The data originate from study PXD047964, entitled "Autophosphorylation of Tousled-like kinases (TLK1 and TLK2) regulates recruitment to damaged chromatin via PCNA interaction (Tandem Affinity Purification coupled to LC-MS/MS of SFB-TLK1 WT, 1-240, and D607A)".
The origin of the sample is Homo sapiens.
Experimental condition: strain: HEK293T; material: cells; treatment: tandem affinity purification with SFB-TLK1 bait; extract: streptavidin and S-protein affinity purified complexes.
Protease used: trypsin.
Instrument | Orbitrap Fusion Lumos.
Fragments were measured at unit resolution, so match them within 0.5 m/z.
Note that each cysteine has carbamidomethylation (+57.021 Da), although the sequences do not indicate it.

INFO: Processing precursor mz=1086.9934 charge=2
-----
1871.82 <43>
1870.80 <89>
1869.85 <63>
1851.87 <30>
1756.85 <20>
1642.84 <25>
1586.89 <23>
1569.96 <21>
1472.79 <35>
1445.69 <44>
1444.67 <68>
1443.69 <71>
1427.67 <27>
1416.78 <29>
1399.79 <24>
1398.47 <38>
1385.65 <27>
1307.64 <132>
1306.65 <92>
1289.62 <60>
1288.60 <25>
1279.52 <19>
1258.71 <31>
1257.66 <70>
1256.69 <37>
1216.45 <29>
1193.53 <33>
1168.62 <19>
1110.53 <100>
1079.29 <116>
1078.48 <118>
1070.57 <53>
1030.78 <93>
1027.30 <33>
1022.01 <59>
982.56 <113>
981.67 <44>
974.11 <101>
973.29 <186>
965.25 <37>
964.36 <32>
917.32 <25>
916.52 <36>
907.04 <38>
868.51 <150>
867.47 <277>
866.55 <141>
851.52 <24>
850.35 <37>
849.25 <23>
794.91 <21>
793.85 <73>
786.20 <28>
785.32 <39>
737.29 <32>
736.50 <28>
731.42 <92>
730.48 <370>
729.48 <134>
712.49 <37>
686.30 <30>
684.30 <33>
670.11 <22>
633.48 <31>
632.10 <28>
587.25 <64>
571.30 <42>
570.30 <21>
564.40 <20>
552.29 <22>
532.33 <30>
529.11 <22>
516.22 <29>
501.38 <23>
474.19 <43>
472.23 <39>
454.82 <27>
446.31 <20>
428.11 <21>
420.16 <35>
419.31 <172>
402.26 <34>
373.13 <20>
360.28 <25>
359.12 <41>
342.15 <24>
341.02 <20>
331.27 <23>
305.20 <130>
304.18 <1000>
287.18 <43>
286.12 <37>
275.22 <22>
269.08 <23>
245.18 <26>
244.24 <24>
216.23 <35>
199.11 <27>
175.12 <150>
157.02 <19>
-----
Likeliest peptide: IN[+0.9840]NEDNSQFKDHPTLN[+0.9840]ER (60%); else INN[+0.9840]EDNSQFKDHPTLN[+0.9840]ER (25%)
Protein match: Serine/threonine-protein kinase tousled-like 1 (TLK1, Q9UKI8) | Protein positions: 438-455 | Precursor neutral mass: 2171.972 Da
Peak annotations, taking the likeliest candidate: {"175.12": "y1", "286.12": "y2-H2O", "287.18": "y2-NH3", "304.18": "y2", "402.26": "y3-NH3", "419.31": "y3", "420.16": "y3 isotope", "472.23": "b4", "532.33": "y4", "570.30": "b5-NH3", "587.25": "b5", "633.48": "y5", "684.30": "b6-NH3", "712.49": "y6-H2O", "730.48": "y6", "731.42": "y6 isotope", "850.35": "y7-NH3", "867.47": "y7", "868.51": "y7 isotope", "973.29": "y16^2+", "982.56": "y8", "1030.78": "y17^2+", "1110.53": "y9", "1257.66": "y10", "1258.71": "y10 isotope", "1288.60": "b11-H2O", "1289.62": "b11-NH3", "1306.65": "b11", "1385.65": "y11", "1443.69": "b12", "1444.67": "b12 isotope", "1472.79": "y12", "1586.89": "y13", "1851.87": "b16-H2O", "1869.85": "b16", "1870.80": "b16 isotope"}